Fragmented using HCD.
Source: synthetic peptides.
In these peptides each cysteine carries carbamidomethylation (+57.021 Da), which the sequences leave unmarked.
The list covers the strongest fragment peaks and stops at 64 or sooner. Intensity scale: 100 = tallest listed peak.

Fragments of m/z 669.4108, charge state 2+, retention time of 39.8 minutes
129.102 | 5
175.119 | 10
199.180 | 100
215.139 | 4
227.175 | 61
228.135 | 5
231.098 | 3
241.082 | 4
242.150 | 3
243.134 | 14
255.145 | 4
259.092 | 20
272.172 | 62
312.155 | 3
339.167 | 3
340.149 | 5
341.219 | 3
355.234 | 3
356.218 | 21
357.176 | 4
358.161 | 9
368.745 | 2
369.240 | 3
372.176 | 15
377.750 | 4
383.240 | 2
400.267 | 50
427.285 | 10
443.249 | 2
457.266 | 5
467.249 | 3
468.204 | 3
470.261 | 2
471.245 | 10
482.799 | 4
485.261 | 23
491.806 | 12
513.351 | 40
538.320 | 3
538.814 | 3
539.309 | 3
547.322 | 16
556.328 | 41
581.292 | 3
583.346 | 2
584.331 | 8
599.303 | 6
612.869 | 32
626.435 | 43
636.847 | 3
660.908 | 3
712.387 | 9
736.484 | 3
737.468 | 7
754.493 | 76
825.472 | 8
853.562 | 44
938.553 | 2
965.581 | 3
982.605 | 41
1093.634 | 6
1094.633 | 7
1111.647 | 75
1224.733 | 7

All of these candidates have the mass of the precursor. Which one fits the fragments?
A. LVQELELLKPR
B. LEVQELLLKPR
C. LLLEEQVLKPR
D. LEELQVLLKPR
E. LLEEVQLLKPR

E fits best. A count of matched b and y ions gives 13 for A, 13 for B, 11 for C, 15 for D and 22 for E.

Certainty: very high, 99%
What each peak is: {"a2": 199.180, "y6": 754.493, "y9": 1111.647, "y2": 272.172, "b2": 227.175, "y3": 400.267, "y7": 853.562, "y5": 626.435, "y9++": 556.328, "y8": 982.605, "y4": 513.351, "y10++": 612.869, "b4": 485.261, "b3": 356.218, "int. EE": 259.092, "y9-H2O++": 547.322, "int. LEE": 372.176, "int. LE": 243.134, "y8++": 491.806, "y1": 175.119, "y7++": 427.285, "int. LEEV": 471.245, "b6": 712.387, "int. EEV": 358.161, "b5": 584.331, "b7": 825.472, "y6-NH3": 737.468, "y10": 1224.733, "y9-H2O isotope": 1094.633, "y9-H2O": 1093.634, "int. EEV-H2O": 340.149, "int. VQ": 228.135, "a4": 457.266, "int. EE-H2O": 241.082, "y8-H2O++": 482.799, "int. LE-CO": 215.139, "int. EVQ": 357.176, "y2-NH3": 255.145, "y6++": 377.750, "int. VQL": 341.219, "int. QLL": 355.234, "int. QL": 242.150, "b4-H2O": 467.249, "y8-NH3": 965.581, "int. EE-CO": 231.098, "int. EVQ-H2O": 339.167, "y6-NH3++": 369.240, "y3-NH3": 383.240, "int. EVQL": 470.261, "b8": 938.553}